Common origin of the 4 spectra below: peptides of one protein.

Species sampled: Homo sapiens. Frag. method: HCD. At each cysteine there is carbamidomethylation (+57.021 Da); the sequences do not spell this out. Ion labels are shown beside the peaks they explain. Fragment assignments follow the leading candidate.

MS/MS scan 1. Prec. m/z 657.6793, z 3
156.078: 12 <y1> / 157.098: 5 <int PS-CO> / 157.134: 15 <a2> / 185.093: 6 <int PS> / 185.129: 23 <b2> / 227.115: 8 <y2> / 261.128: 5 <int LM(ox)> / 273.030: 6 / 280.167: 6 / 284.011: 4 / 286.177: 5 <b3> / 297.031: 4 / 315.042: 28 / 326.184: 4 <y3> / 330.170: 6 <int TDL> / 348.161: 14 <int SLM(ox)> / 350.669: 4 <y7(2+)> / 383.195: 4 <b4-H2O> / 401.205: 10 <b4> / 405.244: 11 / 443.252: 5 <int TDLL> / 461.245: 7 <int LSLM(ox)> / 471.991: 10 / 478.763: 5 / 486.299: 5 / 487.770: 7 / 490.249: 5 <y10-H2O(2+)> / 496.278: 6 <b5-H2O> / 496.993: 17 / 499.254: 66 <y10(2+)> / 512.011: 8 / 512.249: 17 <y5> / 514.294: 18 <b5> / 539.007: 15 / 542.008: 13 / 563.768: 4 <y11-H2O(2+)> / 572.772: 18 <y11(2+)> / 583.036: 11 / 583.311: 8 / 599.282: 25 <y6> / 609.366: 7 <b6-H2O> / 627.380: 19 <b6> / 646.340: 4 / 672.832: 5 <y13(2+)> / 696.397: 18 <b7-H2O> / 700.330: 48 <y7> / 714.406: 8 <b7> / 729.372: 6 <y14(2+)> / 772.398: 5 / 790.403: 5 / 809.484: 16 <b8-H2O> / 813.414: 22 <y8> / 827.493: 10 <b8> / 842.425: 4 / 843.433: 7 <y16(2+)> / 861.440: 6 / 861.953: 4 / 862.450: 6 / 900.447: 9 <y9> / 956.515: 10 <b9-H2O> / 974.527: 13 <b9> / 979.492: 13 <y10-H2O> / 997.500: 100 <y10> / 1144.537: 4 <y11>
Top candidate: LATDLLSLM(ox)PSLTSGEVAH - 99%

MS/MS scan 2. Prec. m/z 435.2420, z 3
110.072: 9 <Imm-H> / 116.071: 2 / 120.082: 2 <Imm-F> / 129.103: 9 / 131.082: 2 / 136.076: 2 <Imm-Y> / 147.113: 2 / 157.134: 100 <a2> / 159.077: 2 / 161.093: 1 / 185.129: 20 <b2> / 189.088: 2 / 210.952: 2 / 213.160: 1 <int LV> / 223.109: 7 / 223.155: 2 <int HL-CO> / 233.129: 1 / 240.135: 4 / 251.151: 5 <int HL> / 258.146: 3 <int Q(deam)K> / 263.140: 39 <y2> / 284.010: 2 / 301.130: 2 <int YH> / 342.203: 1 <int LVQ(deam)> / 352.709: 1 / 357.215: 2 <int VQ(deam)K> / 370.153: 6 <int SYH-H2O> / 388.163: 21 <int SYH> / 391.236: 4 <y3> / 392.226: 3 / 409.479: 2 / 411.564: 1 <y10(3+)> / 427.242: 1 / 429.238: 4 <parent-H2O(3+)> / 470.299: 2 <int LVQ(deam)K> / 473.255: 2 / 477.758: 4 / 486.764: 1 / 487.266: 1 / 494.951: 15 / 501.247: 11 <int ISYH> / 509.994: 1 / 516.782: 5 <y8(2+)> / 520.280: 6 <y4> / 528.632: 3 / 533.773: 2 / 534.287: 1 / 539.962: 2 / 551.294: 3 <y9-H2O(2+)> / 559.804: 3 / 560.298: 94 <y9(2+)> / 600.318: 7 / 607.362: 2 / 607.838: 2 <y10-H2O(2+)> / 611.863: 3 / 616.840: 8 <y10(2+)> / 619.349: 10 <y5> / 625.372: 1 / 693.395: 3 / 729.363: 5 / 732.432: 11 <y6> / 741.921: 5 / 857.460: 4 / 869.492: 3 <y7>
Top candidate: AISYHLVQ(deam)KPF - 99%

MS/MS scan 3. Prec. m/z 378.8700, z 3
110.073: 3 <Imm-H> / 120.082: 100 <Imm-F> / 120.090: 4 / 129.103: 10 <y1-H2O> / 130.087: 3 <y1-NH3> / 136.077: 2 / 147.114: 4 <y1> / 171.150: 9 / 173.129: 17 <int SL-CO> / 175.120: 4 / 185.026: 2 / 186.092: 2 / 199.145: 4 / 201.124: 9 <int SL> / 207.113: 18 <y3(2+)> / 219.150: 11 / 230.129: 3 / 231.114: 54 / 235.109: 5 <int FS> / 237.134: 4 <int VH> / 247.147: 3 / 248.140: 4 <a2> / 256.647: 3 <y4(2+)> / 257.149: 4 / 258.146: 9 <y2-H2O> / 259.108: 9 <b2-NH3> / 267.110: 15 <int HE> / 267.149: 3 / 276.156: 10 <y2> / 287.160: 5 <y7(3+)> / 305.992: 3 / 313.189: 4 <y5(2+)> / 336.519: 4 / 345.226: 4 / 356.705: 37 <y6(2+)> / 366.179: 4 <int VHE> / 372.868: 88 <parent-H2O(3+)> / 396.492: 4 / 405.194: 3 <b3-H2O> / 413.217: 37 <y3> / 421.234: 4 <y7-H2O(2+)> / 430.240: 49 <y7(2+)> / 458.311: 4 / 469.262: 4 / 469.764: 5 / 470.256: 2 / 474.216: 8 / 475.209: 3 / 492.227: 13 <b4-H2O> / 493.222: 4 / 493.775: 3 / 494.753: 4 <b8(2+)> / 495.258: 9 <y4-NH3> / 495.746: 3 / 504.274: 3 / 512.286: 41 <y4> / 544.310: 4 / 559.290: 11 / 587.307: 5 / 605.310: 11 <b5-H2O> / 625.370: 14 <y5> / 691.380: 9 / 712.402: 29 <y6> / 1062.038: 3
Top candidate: QFFSLVHEK - 99%

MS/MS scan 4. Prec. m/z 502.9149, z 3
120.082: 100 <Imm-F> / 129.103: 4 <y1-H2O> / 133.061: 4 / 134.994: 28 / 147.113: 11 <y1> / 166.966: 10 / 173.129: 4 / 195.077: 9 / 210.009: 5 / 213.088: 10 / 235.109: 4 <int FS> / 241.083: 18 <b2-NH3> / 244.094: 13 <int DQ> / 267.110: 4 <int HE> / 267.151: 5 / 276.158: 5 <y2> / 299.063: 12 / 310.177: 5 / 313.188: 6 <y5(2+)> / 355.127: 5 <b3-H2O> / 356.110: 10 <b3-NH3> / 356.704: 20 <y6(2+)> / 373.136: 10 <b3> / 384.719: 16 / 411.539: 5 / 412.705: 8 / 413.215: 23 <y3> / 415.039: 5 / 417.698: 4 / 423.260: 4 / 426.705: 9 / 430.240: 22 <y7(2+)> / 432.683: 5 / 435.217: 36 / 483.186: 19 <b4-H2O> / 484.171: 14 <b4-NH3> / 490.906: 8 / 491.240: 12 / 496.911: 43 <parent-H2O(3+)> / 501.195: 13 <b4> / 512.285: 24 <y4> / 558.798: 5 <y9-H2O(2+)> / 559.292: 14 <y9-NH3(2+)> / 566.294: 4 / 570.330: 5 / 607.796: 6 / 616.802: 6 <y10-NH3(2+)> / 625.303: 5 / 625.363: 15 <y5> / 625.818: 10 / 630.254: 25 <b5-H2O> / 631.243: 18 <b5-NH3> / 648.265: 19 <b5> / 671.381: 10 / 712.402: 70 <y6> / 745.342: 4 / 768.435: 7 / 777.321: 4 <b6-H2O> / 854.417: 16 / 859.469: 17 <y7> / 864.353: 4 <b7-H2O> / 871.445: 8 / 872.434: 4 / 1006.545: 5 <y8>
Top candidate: QEDQFFSLVHEK - 99%

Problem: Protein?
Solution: FAST kinase domain-containing protein 4 (TBRG4, Q969Z0).

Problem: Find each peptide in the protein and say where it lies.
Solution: AISYHLVQKPF (278-288), LATDLLSLMPSLTSGEVAH (316-334), QEDQFFSLVHEK (385-396), QFFSLVHEK (388-396).

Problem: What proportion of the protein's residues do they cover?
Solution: 42 of its 631 residues (7%).